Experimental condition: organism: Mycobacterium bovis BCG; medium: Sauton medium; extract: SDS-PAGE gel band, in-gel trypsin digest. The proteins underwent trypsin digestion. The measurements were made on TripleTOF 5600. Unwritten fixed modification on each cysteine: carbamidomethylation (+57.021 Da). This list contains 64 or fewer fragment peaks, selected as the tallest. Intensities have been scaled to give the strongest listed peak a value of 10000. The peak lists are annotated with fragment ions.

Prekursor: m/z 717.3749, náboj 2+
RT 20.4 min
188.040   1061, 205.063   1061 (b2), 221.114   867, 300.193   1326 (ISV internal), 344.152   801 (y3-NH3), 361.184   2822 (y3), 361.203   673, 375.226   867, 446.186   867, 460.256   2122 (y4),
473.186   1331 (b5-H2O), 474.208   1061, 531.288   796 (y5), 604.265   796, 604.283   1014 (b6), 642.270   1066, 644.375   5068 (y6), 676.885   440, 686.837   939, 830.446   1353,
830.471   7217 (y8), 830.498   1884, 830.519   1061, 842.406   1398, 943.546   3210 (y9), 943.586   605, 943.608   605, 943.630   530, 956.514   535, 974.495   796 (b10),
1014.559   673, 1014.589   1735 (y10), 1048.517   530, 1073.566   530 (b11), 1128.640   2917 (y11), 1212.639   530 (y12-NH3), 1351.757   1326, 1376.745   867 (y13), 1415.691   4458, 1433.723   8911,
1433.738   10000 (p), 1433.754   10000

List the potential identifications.
1. GM(+15.99)TNAISVLAVADR [0.99]